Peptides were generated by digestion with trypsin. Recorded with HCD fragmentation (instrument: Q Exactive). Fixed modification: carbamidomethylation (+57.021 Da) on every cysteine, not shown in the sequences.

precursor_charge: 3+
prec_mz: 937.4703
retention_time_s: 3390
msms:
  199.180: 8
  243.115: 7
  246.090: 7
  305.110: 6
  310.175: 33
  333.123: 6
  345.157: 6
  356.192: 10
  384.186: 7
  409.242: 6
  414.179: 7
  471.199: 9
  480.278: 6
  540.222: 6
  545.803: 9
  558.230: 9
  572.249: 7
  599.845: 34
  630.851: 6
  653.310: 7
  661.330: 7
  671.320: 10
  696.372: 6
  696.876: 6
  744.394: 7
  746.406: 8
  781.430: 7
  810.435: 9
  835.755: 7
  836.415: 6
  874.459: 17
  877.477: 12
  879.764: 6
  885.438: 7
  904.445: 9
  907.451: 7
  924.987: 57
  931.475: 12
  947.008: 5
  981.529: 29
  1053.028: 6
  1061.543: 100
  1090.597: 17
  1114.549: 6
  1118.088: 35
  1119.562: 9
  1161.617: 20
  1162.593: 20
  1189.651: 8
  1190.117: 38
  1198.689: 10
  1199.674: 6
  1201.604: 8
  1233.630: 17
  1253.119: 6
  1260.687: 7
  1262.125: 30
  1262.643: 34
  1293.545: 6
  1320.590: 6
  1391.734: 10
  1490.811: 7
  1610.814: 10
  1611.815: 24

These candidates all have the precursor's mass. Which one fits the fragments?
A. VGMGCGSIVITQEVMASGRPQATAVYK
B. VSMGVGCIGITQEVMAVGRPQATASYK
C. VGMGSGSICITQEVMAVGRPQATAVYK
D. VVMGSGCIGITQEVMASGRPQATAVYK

C fits best.

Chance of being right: 99%
Matched peaks: 246.090 -> internal-GMG; 310.175 -> y(2); 333.123 -> internal-GMGS; 345.157 -> b(4); 409.242 -> y(3); 414.179 -> b(5)-18; 471.199 -> b(6)-18; 480.278 -> y(4); 545.803 -> y(10)^2; 558.230 -> b(7)-18; 630.851 -> y(12)^2; 671.320 -> b(8)-18; 696.372 -> y(13)^2; 696.876 -> y(13)^2 M+1; 810.435 -> y(15)^2; 874.459 -> y(16)^2; 877.477 -> y(8); 885.438 -> y(25)^3; 904.445 -> y(26)^3; 924.987 -> y(17)^2; 931.475 -> p-18^3; 981.529 -> y(18)^2; 1053.028 -> y(19)-17^2; 1061.543 -> y(19)^2; 1090.597 -> y(10); 1118.088 -> y(20)^2; 1161.617 -> y(21)^2; 1189.651 -> y(11); 1190.117 -> y(22)^2; 1201.604 -> b(24)^2; 1233.630 -> y(23)^2; 1253.119 -> y(24)-18^2; 1260.687 -> y(12); 1262.125 -> y(24)^2; 1320.590 -> b(13); 1391.734 -> y(13); 1490.811 -> y(14)